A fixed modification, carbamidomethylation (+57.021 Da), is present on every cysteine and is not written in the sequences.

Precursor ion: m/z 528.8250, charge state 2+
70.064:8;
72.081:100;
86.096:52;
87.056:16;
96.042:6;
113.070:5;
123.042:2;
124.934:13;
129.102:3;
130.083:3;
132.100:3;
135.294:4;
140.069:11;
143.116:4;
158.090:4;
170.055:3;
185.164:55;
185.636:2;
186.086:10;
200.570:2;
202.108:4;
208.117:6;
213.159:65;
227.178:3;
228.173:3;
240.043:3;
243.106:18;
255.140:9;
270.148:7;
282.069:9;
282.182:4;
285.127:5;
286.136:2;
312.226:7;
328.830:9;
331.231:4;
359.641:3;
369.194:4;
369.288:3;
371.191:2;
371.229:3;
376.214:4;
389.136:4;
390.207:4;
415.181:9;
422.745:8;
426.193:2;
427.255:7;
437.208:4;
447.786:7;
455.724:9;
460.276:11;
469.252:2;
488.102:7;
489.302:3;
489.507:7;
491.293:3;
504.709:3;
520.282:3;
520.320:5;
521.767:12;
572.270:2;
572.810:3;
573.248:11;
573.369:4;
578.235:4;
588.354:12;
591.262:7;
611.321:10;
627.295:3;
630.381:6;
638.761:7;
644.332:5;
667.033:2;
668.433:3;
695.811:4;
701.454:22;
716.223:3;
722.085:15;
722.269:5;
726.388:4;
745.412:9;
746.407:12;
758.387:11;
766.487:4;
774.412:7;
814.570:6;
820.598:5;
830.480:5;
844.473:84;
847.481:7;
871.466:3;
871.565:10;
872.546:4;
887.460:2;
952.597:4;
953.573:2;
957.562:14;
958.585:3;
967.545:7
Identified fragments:
m/z 331.231: y3 +IAK
m/z 460.276: y4 +E
m/z 573.369: y5 +L
m/z 630.381: y6 +G
m/z 745.412: y7 +D
m/z 844.473: y8 +V
m/z 422.745: y8++
m/z 957.562: y9 +L
m/z 213.159: b2 +VL
m/z 312.226: b3 +V
m/z 427.255: b4 +D
m/z 129.102: y1-H2O
m/z 185.164: a2
m/z 415.181: internal DGLE
m/z 72.081: V immonium
m/z 86.096: L/I immonium
What it could be:
#1 VLVDGLEIAK (fairly high, 90%)
Modifications: none
Precursor mass error: +12.1 ppm
Explained intensity: 47%
Cleavages seen: 7 of 9
From protein: T-complex protein 1 subunit zeta (L484_008659, W9SBA0)
Position in protein: 117-126
Neutral mass: 1055.635 Da
Order not shown by the fragments: I8-K10

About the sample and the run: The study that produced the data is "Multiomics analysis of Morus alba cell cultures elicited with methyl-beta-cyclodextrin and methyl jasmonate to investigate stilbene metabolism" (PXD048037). Source species: Morus alba. Sample details: material: suspension culture cells; extract: total protein, phenol extraction, tryptic digest. Digestion: trypsin. Fragmentation: CID; instrument: 6550 iFunnel Q-TOF LC/MS.